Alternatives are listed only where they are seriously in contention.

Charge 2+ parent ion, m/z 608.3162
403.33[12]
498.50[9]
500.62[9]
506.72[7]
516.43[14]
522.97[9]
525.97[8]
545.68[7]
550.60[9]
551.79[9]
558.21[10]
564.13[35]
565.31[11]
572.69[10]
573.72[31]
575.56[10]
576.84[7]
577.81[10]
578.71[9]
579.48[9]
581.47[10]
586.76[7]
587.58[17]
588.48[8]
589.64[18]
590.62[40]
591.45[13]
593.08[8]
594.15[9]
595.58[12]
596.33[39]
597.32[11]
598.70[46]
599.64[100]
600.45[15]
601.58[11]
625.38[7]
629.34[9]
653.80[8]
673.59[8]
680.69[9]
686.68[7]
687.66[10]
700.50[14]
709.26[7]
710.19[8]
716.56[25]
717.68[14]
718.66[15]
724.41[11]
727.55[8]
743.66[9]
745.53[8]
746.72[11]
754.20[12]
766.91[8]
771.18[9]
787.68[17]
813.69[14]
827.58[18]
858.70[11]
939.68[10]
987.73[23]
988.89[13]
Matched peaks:
403.33	y(3)
498.50	y(4)-H2O
516.43	y(4)
587.58	y(5)
588.48	y(5) M+1
599.64	p-H2O^2
629.34	b(6)
700.50	b(7)
716.56	y(6)
717.68	y(6) M+1
787.68	y(7)
813.69	b(8)
858.70	y(8)
987.73	y(9)
988.89	y(9) M+1
Possible sequences:
1. VEEAAEAIDLR 0.99
PTMs: none | Theoretical neutral mass: 1214.6143 Da | Explained intensity: 33% | Bonds covered: 7 of 10

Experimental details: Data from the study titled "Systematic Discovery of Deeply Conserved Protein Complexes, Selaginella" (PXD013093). Organism of origin: Selaginella moellendorffii. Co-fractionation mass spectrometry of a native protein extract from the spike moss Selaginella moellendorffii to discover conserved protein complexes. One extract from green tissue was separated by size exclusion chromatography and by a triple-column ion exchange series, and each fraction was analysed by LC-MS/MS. Sample details: run type: fraction series; material: green tissue; extract: native protein extract, size exclusion chromatography; fraction: SEC fraction 20. Cleaved with trypsin. The peptides were measured on Orbitrap Fusion Lumos. Fragments were measured at unit resolution, so match them within 0.5 m/z.